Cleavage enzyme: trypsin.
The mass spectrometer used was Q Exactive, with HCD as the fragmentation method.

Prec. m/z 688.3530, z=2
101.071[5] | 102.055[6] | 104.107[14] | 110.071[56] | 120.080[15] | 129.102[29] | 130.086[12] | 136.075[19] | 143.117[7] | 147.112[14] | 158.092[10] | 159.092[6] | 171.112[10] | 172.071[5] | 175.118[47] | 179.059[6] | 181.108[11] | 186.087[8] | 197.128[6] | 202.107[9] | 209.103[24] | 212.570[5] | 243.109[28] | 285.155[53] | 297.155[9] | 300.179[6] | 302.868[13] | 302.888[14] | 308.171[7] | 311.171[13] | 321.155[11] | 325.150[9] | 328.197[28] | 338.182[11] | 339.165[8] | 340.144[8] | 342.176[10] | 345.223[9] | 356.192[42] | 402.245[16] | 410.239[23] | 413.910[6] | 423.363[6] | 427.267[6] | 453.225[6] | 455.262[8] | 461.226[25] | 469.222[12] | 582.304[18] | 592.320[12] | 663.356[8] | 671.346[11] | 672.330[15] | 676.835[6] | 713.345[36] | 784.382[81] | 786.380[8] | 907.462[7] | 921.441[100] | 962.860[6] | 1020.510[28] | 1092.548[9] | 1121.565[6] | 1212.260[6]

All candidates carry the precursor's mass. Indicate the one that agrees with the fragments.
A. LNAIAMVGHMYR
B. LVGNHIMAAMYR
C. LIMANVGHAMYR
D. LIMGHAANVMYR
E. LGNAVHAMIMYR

(E)

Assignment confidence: very high
Ion assignments:
110.071  imm(H)
136.075  imm(Y)
143.117  a2
158.092  y1-NH3
171.112  b2
172.071  internal GN
175.118  y1
181.108  internal HA-CO
186.087  internal NA
209.103  internal HA
243.109  internal GNA
285.155  b3
308.171  internal AVH
321.155  y2-NH3
328.197  a4
338.182  y2
339.165  b4-NH3
340.144  internal HAM
342.176  internal GNAV
356.192  b4
427.267  a5
453.225  internal HAMI
455.262  b5
461.226  y7++
469.222  y3
582.304  y4
592.320  b6
663.356  b7
713.345  y5
784.382  y6
921.441  y7
1020.510  y8